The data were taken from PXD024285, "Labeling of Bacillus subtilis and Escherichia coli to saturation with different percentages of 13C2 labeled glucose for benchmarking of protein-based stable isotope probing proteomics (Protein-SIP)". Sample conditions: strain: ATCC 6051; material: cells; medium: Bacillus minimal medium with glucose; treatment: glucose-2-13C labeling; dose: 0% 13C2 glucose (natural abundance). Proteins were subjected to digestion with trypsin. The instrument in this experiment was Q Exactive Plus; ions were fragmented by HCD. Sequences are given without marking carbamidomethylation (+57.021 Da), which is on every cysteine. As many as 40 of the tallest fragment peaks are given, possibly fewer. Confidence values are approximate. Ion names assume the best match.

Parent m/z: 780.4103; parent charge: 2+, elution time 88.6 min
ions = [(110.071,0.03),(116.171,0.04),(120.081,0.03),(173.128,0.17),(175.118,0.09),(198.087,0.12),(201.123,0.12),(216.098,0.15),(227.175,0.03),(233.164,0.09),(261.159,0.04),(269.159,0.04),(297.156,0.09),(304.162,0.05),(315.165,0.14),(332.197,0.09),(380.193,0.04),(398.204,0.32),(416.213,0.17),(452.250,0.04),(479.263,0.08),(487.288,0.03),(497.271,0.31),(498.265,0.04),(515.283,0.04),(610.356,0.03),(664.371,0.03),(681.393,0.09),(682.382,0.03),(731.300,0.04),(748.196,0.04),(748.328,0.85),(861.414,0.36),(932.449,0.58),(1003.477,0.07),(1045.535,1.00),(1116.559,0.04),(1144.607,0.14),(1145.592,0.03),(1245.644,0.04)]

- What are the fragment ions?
  175.118  y1 +R
304.162  y2 +E
748.328  y6
861.414  y7 +L
932.449  y8 +A
1045.535  y9 +L
1144.607  y10 +V
1245.644  y11 +T
201.123  b2 +SL
315.165  b3 +N
416.213  b4 +T
515.283  b5 +V
731.300  y6-17
297.156  b3-18
398.204  b4-18
497.271  b5-18
610.356  b6-18
681.393  b7-18
682.382  b7-17
173.128  a2
487.288  a5
198.087  internal NT-18
216.098  internal NT

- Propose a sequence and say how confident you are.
  1. SLNTVLALPMSEER, 99%

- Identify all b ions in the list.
  b2, b3, b4 and b5.

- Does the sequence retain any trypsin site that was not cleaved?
  It has none.

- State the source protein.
  Phenylalanine--tRNA ligase beta subunit (pheT, P17922, Bacillus subtilis), residues 537 to 550.